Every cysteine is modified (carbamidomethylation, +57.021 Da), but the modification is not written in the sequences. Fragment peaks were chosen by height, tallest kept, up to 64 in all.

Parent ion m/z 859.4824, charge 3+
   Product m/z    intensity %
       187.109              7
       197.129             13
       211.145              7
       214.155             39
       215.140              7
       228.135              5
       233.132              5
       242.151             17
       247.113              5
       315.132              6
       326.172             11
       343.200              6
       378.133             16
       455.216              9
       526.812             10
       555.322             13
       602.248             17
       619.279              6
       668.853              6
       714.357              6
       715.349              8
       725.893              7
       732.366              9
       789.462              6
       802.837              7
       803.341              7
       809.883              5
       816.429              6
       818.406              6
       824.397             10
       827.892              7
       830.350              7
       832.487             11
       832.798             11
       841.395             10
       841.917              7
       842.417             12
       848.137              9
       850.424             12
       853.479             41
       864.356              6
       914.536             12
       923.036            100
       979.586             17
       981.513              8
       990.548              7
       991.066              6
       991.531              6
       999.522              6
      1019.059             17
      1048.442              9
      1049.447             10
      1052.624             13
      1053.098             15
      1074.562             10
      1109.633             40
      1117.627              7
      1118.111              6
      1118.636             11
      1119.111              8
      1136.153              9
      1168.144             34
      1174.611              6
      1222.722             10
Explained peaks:
1052.624	y9+
526.812	y9++
1109.633	y10+
555.322	y10++
1222.722	y11+
789.462	y14++
923.036	y17++
979.586	y18++
1053.098	y19++
1117.627	y20++
1168.144	y21++
242.151	b2+
343.200	b3+
619.279	b5+
732.366	b6+
999.522	b9+
1136.153	y21-CH4SO++
326.172	b3-NH3+
455.216	b4-NH3+
602.248	b5-NH3+
714.357	b6-H2O+
981.513	b9-H2O+
214.155	a2+
853.479	precursor-H2O+++
197.129	int. IT-H2O
211.145	int. LP
215.140	int. IT
228.135	int. LN
378.133	int. TEM(+15.99)
Putative peptide: QITEM(+15.99)LPGILNQLGPESLTHLKK (prob. 0.90)
Mods: oxidation on M5; Elemental formula: C114H194N30O35S; Calculated mass: 2575.4044 Da; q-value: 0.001; Protein match: Transcription factor BTF3 homolog (icd-1, Q18885); Position in protein: 100-122; Protein's organism: Caenorhabditis elegans

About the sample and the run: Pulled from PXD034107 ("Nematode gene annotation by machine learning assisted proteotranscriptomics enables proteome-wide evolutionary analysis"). The sample under study is from Caenorhabditis elegans. Digestion protease: trypsin. Recorded with HCD fragmentation (instrument: Q Exactive).